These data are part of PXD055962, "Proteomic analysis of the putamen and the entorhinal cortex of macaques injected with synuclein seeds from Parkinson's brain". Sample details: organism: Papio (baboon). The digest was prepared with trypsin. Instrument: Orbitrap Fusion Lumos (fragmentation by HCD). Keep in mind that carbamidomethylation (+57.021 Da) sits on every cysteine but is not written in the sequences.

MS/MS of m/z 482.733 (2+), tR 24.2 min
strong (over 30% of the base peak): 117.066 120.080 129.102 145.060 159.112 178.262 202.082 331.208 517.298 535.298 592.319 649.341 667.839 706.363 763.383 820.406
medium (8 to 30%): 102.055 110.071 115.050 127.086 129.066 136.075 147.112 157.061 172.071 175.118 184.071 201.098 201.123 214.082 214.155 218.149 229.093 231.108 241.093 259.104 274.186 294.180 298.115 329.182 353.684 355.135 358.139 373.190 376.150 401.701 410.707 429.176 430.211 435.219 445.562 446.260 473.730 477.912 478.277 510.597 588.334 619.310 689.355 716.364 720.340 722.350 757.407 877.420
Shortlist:
1) SGGGGGGGFGRV, confident, 99%
Molecular formula: C39H61N15O14 | Calculated mass: 963.4522 Da | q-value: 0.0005 | From protein: Keratin, type II cytoskeletal 5 (KRT5, P13647)
Peak annotations: 115.050: internal-GG, 117.066: a2, 120.080: imm(F), 145.060: b2, 172.071: internal-GGG, 184.071: b3-H2O, 202.082: b3, 229.093: internal-GGGG, 231.108: a4, 241.093: b4-H2O, 259.104: b4, 274.186: y2, 298.115: b5-H2O, 331.208: y3, 353.684: y8 2+, 355.135: b6-H2O, 410.707: y10 2+, 473.730: parent-H2O 2+, 478.277: y4, 535.298: y5, 592.319: y6, 649.341: y7, 706.363: y8, 763.383: y9, 820.406: y10, 877.420: y11